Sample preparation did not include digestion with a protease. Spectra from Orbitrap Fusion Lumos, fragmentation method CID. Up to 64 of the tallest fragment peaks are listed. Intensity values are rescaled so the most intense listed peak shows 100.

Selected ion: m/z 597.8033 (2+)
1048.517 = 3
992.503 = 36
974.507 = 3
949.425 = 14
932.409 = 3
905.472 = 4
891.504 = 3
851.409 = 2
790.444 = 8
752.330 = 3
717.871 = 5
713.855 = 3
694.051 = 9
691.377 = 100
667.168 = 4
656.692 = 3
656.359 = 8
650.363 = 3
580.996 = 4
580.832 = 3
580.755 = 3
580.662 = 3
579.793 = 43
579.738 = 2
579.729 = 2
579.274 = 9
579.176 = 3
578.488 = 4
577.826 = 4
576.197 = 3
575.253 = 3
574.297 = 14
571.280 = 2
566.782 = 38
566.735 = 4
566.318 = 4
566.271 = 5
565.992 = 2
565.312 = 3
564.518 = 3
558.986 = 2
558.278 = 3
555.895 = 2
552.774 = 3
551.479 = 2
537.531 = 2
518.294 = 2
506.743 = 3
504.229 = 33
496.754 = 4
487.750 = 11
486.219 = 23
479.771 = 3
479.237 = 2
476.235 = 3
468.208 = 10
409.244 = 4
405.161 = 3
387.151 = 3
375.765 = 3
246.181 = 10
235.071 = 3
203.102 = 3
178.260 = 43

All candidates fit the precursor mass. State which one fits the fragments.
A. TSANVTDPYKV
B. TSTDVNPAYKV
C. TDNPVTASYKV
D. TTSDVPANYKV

Option D: TTSDVPANYKV.

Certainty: 0.99
Identified fragments:
246.181: y2
409.244: y3
691.377: y6
790.444: y7
905.472: y8
992.503: y9
496.754: y9++
203.102: b2
405.161: b4
504.229: b5
949.425: b9
487.750: y9-H2O++
387.151: b4-H2O
486.219: b5-H2O
476.235: a5
574.297: internal PANYK